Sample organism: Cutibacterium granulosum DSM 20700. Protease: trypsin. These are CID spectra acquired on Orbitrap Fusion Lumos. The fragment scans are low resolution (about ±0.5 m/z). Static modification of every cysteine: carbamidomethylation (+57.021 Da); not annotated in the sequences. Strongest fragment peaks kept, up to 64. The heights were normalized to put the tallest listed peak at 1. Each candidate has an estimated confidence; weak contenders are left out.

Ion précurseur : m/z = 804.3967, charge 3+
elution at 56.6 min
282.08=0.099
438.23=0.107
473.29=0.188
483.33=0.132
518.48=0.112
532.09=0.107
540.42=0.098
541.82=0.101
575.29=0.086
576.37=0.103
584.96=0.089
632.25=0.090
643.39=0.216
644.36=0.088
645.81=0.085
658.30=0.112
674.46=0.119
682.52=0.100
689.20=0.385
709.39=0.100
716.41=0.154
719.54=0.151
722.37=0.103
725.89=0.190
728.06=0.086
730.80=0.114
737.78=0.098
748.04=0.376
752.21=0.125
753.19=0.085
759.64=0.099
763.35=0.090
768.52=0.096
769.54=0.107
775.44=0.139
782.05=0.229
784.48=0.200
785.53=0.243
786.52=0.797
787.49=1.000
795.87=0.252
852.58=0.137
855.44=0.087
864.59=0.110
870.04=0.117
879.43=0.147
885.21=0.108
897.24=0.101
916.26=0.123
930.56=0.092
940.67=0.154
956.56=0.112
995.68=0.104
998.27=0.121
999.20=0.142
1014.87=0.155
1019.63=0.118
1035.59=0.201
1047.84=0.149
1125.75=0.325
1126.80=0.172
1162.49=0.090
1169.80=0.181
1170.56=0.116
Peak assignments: 473.29 (y(4)), 518.48 (b(9)^2+), 532.09 (b(5)), 643.39 (y(6)), 644.36 (y(6) isotope), 689.20 (y(13)^2+), 748.04 (y(20)^3+), 879.43 (b(8)), 885.21 (b(16)^2+), 930.56 (y(9)), 940.67 (y(17)^2+), 998.27 (y(18)^2+), 1035.59 (b(9)), 1047.84 (y(19)^2+)
Proposed sequence: AVM[Oxidation]VDFEARPGEYDATGLNLAR
Match probability: 0.90
Molecular formula: C104H163N29O35S | Theoretical neutral mass: 2410.1587 Da | Intensity explained: 23% | Backbone bonds with an ion: 9 of 21 | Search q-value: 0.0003 | Measured neutral mass: 2410.168 Da